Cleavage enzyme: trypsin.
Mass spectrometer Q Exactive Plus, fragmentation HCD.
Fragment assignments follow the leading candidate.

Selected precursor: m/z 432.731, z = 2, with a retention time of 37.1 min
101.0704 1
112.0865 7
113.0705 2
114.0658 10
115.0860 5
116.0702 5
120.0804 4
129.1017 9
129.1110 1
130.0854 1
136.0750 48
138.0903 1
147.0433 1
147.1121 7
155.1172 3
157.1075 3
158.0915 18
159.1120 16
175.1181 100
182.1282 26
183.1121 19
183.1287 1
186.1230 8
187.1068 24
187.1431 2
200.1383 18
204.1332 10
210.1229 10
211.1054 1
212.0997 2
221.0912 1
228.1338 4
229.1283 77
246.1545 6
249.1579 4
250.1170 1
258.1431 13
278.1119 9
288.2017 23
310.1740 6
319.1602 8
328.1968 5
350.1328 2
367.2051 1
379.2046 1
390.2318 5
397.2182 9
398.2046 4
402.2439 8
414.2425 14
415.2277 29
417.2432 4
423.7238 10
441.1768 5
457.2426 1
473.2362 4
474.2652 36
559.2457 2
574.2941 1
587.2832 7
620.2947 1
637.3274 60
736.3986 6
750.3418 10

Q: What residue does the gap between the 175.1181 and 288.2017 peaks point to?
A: The spacing comes out at 113.0836. That corresponds to leucine or isoleucine (L/I), residue mass 113.0841.

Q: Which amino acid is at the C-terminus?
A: Residue: arginine (R).

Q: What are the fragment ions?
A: 175.12: y1 +R | 288.20: y2 +L | 417.24: y3 +E | 474.27: y4 +G | 637.33: y5 +Y | 736.40: y6 +V | 228.13: b2 +QV | 157.11: y1-H2O | 158.09: y1-NH3 | 457.24: y4-NH3 | 620.29: y5-NH3 | 210.12: b2-H2O | 211.11: b2-NH3 | 559.25: b5-H2O | 101.07: a1 | 200.14: a2 | 423.72: precursor-H2O^2 | 221.09: internal YG | 350.13: internal YGE | 112.09: immonium R-NH3 | 136.08: immonium Y

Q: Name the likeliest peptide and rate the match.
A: QVYGELR
Assignment confidence: very high
Lower-ranked matches: none

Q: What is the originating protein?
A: ATP-dependent RNA helicase, DEAD box family (VC_A0061, Q9KNA4), residues 92 to 98.

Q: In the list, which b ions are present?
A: b2.

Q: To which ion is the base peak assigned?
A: Assignment for m/z 175.1181: y1, i.e. the last residue (R), charge 1+.

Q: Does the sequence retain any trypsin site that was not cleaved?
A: No missed sites.